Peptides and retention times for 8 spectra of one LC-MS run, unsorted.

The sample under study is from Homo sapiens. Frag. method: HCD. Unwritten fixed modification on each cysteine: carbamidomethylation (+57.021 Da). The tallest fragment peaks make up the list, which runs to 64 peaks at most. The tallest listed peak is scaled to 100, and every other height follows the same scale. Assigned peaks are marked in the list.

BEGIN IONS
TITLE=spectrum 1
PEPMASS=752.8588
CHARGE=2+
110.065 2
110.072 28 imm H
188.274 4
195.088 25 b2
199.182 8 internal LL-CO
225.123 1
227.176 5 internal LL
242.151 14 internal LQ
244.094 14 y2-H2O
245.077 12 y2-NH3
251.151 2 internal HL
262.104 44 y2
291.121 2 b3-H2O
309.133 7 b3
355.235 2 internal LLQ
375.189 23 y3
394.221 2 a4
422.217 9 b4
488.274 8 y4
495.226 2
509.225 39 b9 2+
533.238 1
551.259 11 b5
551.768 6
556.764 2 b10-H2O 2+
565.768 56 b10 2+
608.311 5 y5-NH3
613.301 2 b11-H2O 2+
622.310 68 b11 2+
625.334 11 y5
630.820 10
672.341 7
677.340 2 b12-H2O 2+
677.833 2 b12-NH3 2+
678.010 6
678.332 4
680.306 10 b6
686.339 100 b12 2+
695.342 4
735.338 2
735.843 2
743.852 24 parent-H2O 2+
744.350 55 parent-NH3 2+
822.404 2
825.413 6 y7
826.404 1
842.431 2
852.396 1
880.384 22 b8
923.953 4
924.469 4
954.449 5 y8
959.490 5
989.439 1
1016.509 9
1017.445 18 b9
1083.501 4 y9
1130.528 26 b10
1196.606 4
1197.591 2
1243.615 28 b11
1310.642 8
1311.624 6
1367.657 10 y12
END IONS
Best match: HGNLEEAEHLLQD - very strong
Elution time: 40.9 minutes

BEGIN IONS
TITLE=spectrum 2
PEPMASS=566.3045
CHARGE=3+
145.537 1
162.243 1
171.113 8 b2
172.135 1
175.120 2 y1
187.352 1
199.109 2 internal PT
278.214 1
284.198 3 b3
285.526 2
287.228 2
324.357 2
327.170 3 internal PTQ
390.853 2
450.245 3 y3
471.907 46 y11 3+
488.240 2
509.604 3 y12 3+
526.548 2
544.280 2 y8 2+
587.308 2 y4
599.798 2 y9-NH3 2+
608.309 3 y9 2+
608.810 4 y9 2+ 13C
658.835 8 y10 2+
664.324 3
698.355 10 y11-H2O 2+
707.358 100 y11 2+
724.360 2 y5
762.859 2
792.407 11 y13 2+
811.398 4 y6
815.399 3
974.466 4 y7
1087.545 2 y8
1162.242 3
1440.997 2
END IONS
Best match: LGIPTQLYSHHFQR - very strong
Elution time: 45.4 minutes

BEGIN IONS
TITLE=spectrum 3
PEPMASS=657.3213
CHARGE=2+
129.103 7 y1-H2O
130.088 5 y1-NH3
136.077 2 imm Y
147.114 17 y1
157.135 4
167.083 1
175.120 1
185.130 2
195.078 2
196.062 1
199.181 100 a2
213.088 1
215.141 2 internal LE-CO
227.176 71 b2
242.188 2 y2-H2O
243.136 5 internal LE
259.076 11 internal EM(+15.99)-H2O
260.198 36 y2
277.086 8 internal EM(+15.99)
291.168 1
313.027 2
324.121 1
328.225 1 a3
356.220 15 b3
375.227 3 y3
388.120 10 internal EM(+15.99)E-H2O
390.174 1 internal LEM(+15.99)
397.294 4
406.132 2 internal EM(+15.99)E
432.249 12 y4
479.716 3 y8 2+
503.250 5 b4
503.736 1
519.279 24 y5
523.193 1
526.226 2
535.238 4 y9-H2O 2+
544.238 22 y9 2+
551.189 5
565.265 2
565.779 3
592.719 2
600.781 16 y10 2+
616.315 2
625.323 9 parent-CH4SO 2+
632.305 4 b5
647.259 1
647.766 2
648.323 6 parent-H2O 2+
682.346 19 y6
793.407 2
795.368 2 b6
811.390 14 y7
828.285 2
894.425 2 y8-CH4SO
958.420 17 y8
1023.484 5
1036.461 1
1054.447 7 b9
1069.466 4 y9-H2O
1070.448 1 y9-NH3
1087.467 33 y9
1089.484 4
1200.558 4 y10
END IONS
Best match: LLEM(+15.99)EYSGDLK - very strong
Elution time: 36.1 minutes

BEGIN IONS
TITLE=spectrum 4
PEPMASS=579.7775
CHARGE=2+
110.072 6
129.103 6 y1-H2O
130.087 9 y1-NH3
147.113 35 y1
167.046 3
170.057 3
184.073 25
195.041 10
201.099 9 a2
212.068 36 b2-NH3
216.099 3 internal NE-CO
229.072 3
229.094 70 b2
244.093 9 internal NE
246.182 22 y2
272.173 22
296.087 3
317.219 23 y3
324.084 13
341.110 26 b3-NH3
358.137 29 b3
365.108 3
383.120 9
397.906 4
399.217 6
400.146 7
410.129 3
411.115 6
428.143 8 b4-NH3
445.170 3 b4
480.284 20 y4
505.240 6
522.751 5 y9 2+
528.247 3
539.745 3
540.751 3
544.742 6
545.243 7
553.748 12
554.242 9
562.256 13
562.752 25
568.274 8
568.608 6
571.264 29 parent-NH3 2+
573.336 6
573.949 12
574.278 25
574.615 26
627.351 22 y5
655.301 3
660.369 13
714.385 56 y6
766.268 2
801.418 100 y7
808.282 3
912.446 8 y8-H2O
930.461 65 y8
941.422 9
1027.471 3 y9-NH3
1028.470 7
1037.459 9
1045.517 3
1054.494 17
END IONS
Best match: NNESSFYAVK - very strong
Elution time: 31.6 minutes

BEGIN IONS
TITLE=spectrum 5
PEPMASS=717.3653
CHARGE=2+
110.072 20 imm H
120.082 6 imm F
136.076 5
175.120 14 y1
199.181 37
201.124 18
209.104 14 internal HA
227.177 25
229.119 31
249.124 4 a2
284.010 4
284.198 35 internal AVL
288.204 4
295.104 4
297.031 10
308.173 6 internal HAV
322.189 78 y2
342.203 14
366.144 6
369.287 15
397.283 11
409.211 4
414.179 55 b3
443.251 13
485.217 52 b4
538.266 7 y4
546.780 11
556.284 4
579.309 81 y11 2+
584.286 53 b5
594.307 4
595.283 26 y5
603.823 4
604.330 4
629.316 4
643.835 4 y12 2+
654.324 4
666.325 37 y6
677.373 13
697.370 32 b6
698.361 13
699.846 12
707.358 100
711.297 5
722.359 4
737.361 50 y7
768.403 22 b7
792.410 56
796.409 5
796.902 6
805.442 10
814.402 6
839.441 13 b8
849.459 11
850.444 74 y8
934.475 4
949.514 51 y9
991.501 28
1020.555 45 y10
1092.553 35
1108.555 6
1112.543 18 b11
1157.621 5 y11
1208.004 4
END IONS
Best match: FEHAVLAAGTDFR - very strong
Elution time: 46.2 minutes

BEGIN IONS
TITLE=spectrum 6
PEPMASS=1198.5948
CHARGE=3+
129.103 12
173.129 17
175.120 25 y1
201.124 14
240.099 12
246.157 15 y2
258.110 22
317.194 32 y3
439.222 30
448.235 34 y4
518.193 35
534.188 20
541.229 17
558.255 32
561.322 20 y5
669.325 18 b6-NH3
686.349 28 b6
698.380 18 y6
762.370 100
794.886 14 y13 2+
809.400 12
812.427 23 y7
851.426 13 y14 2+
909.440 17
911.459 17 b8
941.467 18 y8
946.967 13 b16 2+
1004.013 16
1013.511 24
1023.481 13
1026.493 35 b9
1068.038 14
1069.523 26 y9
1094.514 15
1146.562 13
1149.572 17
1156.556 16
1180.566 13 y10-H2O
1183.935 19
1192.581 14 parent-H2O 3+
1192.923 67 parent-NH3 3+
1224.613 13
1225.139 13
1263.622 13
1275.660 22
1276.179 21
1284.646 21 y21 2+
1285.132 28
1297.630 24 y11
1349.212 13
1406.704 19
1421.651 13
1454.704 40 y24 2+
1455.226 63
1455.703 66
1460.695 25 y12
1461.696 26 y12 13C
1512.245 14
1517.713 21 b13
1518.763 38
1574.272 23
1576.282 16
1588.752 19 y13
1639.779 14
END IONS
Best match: KTVENNPQDFTGWVYLLQYVEQENHLMAAR - very strong
Elution time: 56.9 minutes

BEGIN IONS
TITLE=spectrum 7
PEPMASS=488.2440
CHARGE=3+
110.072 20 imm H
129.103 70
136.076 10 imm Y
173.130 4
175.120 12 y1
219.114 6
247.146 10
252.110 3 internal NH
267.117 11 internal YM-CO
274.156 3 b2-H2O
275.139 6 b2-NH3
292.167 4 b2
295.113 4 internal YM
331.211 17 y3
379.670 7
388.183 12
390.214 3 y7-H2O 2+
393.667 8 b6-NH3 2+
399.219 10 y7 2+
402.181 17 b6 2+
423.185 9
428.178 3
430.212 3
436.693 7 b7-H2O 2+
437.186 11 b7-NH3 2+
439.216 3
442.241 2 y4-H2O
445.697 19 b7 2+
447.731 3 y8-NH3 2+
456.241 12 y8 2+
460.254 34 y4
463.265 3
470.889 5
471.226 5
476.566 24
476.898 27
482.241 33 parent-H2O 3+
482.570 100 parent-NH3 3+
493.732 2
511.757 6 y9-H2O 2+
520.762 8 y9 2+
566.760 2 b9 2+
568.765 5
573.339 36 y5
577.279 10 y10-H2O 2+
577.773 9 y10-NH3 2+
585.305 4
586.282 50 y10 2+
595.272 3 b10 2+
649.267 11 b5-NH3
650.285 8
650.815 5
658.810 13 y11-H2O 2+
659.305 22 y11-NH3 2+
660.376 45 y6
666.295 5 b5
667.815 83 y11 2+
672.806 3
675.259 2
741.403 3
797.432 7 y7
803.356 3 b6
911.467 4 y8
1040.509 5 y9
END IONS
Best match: KYMENHSIEGVR - very strong
Elution time: 26.3 minutes

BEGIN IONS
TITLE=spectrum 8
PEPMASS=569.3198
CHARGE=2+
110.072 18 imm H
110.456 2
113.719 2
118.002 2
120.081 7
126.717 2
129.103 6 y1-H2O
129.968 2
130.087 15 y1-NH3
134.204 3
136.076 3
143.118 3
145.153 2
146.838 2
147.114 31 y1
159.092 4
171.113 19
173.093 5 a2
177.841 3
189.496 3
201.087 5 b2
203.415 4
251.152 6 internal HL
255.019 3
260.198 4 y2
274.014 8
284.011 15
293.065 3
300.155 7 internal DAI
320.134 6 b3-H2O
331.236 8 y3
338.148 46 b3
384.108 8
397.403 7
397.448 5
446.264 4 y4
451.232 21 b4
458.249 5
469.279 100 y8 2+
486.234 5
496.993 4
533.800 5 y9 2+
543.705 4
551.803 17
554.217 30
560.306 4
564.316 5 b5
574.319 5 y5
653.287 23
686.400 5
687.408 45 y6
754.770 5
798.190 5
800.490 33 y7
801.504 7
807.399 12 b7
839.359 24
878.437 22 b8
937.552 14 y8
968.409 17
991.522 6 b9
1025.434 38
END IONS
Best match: AEHLLQDAIK - very strong
Elution time: 51.4 minutes